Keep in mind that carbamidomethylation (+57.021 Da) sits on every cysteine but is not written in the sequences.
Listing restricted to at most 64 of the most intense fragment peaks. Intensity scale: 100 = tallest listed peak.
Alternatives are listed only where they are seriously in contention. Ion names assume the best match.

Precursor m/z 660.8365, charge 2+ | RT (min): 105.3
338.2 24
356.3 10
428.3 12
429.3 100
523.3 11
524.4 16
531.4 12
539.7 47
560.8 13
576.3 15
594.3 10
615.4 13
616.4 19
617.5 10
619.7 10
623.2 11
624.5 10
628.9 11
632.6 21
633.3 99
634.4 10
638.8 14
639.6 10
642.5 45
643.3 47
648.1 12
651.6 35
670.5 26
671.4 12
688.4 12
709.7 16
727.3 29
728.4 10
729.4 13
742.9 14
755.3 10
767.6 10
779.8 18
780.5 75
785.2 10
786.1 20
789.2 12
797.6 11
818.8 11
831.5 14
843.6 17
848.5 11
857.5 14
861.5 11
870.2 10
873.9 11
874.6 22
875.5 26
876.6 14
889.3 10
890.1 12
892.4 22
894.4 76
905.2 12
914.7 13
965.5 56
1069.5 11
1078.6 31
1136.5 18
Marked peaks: y(3) = 429.3, y(4) = 576.3, y(5) = 633.3, y(6) = 780.5, y(7) = 894.4, y(8) = 965.5, y(9) = 1078.6, y(9)++ = 539.7, b(3) = 356.3, b(6) = 688.4, b(8) = 892.4, b(10) = 1136.5, b(3)-H2O = 338.2, b(5)-H2O = 523.3, b(8)-NH3 = 875.5, prec-H2O++ = 651.6, y(5) 13C = 634.4, b(8)-NH3 13C = 876.6
Top hit: ELLANFGM[+15.9949]PFR[+10.0083] (prob. 0.99)
Monoisotopic mass: 1319.6572 Da
Mass error: +1.0 ppm
Intensity explained: 50%
Source protein: Large ribosomal subunit protein uL5 (rplE, A6QJ80)
Position in protein: 168-178
Protein's organism: Staphylococcus aureus
Observed mass: 1319.658 Da

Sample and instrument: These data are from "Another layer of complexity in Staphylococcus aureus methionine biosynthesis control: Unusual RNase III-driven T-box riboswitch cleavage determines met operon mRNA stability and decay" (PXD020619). organism=Staphylococcus aureus subsp. aureus str. Newman. For digestion, trypsin was used. The fragments were produced by CID. Fragments were measured at unit resolution, so match them within 0.5 m/z.